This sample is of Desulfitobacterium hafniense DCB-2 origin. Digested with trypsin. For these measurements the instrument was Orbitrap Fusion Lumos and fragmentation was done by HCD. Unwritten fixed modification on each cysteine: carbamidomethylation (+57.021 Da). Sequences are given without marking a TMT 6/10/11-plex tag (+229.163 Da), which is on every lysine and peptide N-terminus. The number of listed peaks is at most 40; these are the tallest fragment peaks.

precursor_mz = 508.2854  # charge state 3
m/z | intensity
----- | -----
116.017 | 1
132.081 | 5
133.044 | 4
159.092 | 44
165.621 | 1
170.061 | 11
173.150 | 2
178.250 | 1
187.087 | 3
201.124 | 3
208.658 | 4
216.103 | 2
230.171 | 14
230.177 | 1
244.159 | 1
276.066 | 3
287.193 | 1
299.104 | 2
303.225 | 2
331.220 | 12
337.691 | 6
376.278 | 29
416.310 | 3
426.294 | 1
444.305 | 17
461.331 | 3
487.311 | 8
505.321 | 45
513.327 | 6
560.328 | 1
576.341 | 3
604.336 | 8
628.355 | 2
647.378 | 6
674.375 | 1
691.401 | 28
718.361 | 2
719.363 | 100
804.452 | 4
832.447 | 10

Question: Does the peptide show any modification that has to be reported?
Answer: No, there is none to report.

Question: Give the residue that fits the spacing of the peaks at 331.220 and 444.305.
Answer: It works out to 113.085, which fits leucine or isoleucine (L/I) (residue mass 113.084).

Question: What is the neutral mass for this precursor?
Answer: In daltons, 1521.834, from (m/z − 1.00728) × 3.

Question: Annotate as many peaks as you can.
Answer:
mz,ion
376.278,y1
505.321,y2
691.401,y3
331.220,b1
444.305,b2
604.336,b3
719.363,b4
832.447,b5
487.311,y2-H2O
244.159,y2-H2O++
674.375,y3-NH3
337.691,y3-NH3++
426.294,b2-H2O
303.225,a1
416.310,a2
576.341,a3
804.452,a5
276.066,internal CD
133.044,immonium C(cam)
159.092,immonium W
230.171,tag ion

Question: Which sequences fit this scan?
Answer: TICDIWEK - 99%

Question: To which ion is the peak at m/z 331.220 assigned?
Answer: At m/z 331.220 the ion is b1, which denotes the first residue (T), charge 1+.

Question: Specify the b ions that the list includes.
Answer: b1, b2, b3, b4 and b5.